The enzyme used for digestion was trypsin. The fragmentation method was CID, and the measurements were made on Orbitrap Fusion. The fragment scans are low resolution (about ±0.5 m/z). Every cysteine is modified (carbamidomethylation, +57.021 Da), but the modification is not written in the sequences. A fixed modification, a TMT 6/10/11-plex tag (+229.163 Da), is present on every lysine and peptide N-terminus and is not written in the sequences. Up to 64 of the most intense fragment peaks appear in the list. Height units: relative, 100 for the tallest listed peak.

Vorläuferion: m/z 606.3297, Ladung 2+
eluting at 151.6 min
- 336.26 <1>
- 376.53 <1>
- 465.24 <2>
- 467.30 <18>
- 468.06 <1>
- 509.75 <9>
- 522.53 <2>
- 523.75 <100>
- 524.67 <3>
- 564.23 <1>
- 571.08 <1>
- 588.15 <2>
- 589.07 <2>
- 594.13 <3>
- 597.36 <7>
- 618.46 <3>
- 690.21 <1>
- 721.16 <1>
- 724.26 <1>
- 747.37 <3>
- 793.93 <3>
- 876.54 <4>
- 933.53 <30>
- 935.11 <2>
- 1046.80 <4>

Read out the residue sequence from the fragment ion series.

With m/z 606.3297 and charge 2+, the precursor has a neutral mass of 1210.645 Da.

Starting from a proton (1.007), the b series reads from the N-terminus:
b(n) 618.46: +617.45 = unidentified residues
b(n) 747.37: +128.91 = E
b(n) 876.54: +129.17 = E
b(n) 933.53: +56.99 = G
b(n) 1046.80: +113.27 = L/I
Remaining mass between the last b ion and MH+ - H2O: 146.84 = F

Combined: (617.45 Da)EEGLF. These steps give only the mass of each gap. Leu and Ile weigh the same, so both are written L.

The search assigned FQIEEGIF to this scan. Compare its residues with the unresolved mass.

[+229.1629]-FQI accounts for the 617.45 gap (calc. 617.374).
The whole peptide comes to 1210.644 Da, against 1210.645 measured.

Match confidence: very strong
Marked peaks: 336.26 y3; 618.46 b3; 747.37 b4; 876.54 b5; 933.53 b6; 1046.80 b7; 597.36 p-18(2+)